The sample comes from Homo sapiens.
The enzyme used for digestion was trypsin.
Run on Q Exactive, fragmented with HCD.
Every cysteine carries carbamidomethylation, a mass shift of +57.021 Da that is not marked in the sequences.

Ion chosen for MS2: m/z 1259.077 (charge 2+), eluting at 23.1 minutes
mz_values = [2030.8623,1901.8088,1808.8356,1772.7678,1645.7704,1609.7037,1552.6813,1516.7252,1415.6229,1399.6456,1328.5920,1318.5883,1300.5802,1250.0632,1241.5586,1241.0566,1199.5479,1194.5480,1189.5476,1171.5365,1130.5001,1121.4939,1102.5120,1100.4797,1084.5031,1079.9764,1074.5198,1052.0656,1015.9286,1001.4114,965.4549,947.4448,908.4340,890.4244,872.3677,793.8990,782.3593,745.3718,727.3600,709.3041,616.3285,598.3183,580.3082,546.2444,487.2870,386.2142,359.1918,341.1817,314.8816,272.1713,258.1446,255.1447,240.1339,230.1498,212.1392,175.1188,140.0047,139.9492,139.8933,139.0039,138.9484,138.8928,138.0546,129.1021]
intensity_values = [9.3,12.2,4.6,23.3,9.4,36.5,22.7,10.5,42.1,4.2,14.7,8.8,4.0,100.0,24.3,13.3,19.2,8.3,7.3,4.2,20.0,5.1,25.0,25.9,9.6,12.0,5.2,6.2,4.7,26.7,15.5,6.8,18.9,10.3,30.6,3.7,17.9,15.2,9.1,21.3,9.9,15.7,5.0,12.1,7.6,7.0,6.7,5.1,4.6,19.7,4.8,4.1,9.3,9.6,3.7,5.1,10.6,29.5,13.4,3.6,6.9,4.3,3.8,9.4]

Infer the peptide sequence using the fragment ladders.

A precursor at m/z 1259.077 with charge 2+ means a neutral mass of 2516.139 Da.

y ladder from the C-terminus, baseline water + proton = 19.018:
y1 175.1188: +156.1010 = R
y2 272.1713: +97.0525 = P
y3 386.2142: +114.0429 = N
y4 546.2444: +160.0302 = C(+57.02)
y5 709.3041: +163.0597 = Y
y6 872.3677: +163.0636 = Y
y7 1001.4114: +129.0437 = E
y8 1100.4797: +99.0683 = V
y9 1199.5479: +99.0682 = V
y10 1328.5920: +129.0441 = E
y11 1415.6229: +87.0309 = S
y12 1552.6813: +137.0584 = H
y13 1609.7037: +57.0224 = G
y14 1772.7678: +163.0641 = Y
y15 1901.8088: +129.0410 = E
y16 2030.8623: +129.0535 = E
MH+ minus the last y ion: 486.28 = an unassigned stretch

b ions in order from the N-terminus, measured from a proton (1.007):
b2 258.1446: +257.1373 = a gap that may be E + K, or R + T (this step gives no order)
b3 359.1918: +101.0472 = T
b4 487.2870: +128.0952 = K
b5 616.3285: +129.0415 = E
b6 745.3718: +129.0433 = E
b7 908.4340: +163.0622 = Y
b8 965.4549: +57.0209 = G
b9 1102.5120: +137.0571 = H
b10 1189.5476: +87.0356 = S
b11 1318.5883: +129.0407 = E
b13 1516.7252: +198.1369 = a gap consistent with V + V
b14 1645.7704: +129.0452 = E
b15 1808.8356: +163.0652 = Y

What the steps support is {257.1373}TKEEYGHSEVVEYYCNPR; they leave the rest open.

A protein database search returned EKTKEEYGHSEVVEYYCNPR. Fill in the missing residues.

257.1373 Da is EK, whose residues add up to 257.138.
Its calculated mass is 2516.128 Da, and the precursor gives 2516.139.

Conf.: 99%
Marked peaks:
175.1188,y(1)
230.1498,a(2)
240.1339,b(2)-H2O
255.1447,y(2)-NH3
258.1446,b(2)
272.1713,y(2)
341.1817,b(3)-H2O
359.1918,b(3)
386.2142,y(3)
487.2870,b(4)
546.2444,y(4)
598.3183,b(5)-H2O
616.3285,b(5)
709.3041,y(5)
727.3600,b(6)-H2O
745.3718,b(6)
872.3677,y(6)
890.4244,b(7)-H2O
908.4340,b(7)
947.4448,b(8)-H2O
965.4549,b(8)
1001.4114,y(7)
1015.9286,y(16)^2
1074.5198,a(9)
1079.9764,y(17)^2
1084.5031,b(9)-H2O
1100.4797,y(8)
1102.5120,b(9)
1121.4939,y(18)-H2O^2
1130.5001,y(18)^2
1171.5365,b(10)-H2O
1189.5476,b(10)
1194.5480,y(19)^2
1199.5479,y(9)
1250.0632,precursor-H2O^2
1300.5802,b(11)-H2O
1318.5883,b(11)
1328.5920,y(10)
1399.6456,b(12)-H2O
1415.6229,y(11)
1516.7252,b(13)
1552.6813,y(12)
1609.7037,y(13)
1645.7704,b(14)
1772.7678,y(14)
1808.8356,b(15)
1901.8088,y(15)
2030.8623,y(16)